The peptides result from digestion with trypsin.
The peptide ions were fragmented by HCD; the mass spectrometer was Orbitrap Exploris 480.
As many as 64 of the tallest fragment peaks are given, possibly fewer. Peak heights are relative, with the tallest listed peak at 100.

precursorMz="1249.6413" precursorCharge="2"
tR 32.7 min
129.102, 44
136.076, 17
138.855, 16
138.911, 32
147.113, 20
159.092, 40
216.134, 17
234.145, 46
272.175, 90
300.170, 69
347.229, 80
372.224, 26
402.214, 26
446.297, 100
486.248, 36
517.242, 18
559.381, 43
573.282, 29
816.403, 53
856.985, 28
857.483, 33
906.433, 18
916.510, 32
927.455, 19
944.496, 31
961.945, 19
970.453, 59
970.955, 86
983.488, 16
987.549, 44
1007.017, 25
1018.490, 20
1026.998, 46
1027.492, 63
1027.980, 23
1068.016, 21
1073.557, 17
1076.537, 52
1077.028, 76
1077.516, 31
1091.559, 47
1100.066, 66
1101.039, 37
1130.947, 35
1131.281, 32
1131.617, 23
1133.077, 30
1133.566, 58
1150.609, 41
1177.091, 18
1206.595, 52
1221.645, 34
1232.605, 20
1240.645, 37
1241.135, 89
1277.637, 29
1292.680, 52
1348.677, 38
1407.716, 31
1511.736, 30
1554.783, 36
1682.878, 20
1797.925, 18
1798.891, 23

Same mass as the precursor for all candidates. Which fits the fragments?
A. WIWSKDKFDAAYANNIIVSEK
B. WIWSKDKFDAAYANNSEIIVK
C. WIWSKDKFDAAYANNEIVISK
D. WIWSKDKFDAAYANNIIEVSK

Answer: C (WIWSKDKFDAAYANNEIVISK).

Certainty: 0.98
Interpreted peaks: 129.102 = y_1-H2O, 136.076 = imm. Y, 147.113 = y_1, 159.092 = imm. W, 216.134 = y_2-H2O, 234.145 = y_2, 272.175 = a_2, 300.170 = b_2, 347.229 = y_3, 372.224 = KDK internal, 402.214 = WSK internal, 446.297 = y_4, 486.248 = b_3, 517.242 = WSKD internal, 559.381 = y_5, 573.282 = b_4, 816.403 = b_6, 916.510 = y_8, 944.496 = b_7, 961.945 = b_16-NH3++, 970.453 = b_16++, 970.955 = b_16++ isotope, 987.549 = y_9, 1007.017 = y_18++, 1018.490 = b_17-NH3++, 1026.998 = b_17++, 1027.492 = b_17++ isotope, 1068.016 = b_18-NH3++, 1073.557 = b_8-H2O, 1076.537 = b_18++, 1091.559 = b_8, 1100.066 = y_19++, 1133.077 = b_19++, 1150.609 = y_10, 1206.595 = b_9, 1221.645 = y_11, 1240.645 = precursor-H2O++, 1241.135 = precursor-NH3++, 1277.637 = b_10, 1292.680 = y_12, 1348.677 = b_11, 1407.716 = y_13, 1511.736 = b_12, 1554.783 = y_14, 1682.878 = y_15, 1797.925 = y_16